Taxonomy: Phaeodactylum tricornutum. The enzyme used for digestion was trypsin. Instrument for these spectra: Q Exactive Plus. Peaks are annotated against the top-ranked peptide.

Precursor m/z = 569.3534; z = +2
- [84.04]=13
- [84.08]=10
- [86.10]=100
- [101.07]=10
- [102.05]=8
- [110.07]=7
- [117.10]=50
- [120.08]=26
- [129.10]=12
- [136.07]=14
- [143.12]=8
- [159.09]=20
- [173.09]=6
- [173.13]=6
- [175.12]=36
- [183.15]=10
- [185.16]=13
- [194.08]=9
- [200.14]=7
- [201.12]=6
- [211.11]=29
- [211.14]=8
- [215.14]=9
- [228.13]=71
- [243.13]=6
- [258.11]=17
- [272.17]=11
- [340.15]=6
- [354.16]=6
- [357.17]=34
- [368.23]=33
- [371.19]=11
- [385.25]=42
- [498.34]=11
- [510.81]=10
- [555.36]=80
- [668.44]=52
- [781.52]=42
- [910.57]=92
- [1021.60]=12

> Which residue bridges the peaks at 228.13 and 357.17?
They sit 129.04 apart, and that matches glutamate (E) (residue mass 129.04).

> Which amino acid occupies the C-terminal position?
Residue: arginine (R).

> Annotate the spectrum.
[(175.12, "y1 +R"), (385.25, "y3 +PI"), (498.34, "y4 +I"), (555.36, "y5 +G"), (668.44, "y6 +L"), (781.52, "y7 +L"), (910.57, "y8 +E"), (228.13, "b2 +VQ"), (357.17, "b3 +E"), (368.23, "y3-NH3"), (1021.60, "y9-NH3"), (510.81, "y9-H2O++"), (211.11, "b2-NH3"), (340.15, "b3-NH3"), (200.14, "a2"), (183.15, "int IP-CO"), (211.14, "int IP"), (215.14, "int EL-CO"), (243.13, "int EL"), (258.11, "int QE"), (371.19, "int QEL"), (84.04, "imm E-H2O"), (86.10, "imm L/I"), (101.07, "imm Q"), (102.05, "imm E")]

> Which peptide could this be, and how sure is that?
VQELLGIPIR (prob. 99%)

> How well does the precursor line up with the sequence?
The error is +0.4 ppm relative to the theoretical m/z of 569.3531.